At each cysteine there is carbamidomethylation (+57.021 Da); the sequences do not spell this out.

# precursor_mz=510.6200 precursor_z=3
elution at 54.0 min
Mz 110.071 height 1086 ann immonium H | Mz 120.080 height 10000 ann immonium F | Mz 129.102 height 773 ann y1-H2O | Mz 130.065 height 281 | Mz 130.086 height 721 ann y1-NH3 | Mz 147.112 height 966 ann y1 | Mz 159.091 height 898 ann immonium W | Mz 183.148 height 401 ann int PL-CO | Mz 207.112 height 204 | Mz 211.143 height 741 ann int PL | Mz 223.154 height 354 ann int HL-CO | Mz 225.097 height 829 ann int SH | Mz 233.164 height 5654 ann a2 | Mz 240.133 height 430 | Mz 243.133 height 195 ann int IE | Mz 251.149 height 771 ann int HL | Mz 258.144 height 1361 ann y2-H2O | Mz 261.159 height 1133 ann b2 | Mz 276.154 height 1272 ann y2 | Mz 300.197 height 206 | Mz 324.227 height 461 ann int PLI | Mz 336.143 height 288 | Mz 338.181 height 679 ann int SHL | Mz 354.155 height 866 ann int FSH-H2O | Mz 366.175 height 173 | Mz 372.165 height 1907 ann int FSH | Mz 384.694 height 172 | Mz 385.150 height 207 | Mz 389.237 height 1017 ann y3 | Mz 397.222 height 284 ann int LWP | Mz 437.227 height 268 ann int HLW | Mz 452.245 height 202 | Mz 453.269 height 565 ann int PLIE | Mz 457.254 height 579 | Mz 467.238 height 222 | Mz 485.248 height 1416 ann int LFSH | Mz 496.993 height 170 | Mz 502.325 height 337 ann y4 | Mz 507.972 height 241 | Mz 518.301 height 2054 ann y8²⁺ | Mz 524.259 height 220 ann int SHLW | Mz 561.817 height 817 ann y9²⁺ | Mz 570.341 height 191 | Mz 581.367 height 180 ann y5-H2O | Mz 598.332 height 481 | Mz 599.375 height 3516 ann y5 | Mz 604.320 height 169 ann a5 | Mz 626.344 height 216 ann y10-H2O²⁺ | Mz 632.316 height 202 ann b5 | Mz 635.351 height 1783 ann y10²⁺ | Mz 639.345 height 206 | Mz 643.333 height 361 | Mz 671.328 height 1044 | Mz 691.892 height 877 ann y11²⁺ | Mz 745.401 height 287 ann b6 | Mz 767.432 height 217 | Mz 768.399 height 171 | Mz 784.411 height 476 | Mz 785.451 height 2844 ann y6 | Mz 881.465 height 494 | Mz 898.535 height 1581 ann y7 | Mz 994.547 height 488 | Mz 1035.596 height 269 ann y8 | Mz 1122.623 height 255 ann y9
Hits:
1) FLFSHLWPLIEK (firm)
PTMs: none; Explained intensity: 87%; Backbone bonds with an ion: 11 of 11; Protein: Isoamyl acetate-hydrolyzing esterase 1 homolog (IAH1, Q2TAA2); Location: 207-218; Neutral mass: 1528.838 Da

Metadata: The sample was prepared from Homo sapiens. Fragmentation by HCD.